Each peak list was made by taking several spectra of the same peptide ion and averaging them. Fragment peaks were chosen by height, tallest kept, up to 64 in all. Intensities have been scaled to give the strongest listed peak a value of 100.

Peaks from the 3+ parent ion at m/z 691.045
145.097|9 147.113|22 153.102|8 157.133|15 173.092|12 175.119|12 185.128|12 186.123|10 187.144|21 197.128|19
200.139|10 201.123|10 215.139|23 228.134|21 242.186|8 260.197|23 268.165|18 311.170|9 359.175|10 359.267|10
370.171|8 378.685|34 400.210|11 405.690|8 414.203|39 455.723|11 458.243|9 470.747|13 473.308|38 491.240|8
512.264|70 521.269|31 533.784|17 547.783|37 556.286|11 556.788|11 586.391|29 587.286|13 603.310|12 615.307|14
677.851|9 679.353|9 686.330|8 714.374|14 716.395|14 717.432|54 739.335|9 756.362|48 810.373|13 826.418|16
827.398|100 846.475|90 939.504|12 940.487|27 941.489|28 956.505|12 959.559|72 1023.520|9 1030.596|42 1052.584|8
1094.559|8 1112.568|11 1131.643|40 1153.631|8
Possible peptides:
1. AGNK(cam)GAEAALTALEMINVLK (possible)
2. (cam)-AGNKGAEAALTALEMINVLK (unlikely)
3. AGNKGAE(cam)AALTALEMINVLK (unlikely)
Protein: 6,7-dimethyl-8-ribityllumazine synthase (ribE, P61714) | Residues: 133-152 | Taxon: Escherichia coli
Peak labels (best match): 145.097 = internal TA-CO; 147.113 = y1; 157.133 = internal AL-CO; 173.092 = internal TA; 185.128 = internal AL; 187.144 = internal LT-CO; 197.128 = internal LT-H2O; 200.139 = internal IN-CO; 215.139 = internal LT; 228.134 = internal IN; 242.186 = y2-H2O; 260.197 = y2; 359.175 = internal MIN; 359.267 = y3; 370.171 = b8-NH3++; 378.685 = b8++; 405.690 = b9-NH3++; 414.203 = b9++; 458.243 = internal MINV; 470.747 = b10++; 473.308 = y4; 512.264 = b11-H2O++; 521.269 = b11++; 547.783 = b12-H2O++; 556.286 = b6; 556.788 = b12++; 586.391 = y5; 677.851 = b14++; 717.432 = y6; 739.335 = b8-NH3; 756.362 = b8; 810.373 = b9-NH3; 827.398 = b9; 846.475 = y7; 940.487 = b10; 941.489 = b10 isotope; 959.559 = y8; 1023.520 = b11-H2O; 1030.596 = y9; 1094.559 = b12-H2O; 1112.568 = b12; 1131.643 = y10

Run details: organism=Escherichia coli. Fragmentation | HCD.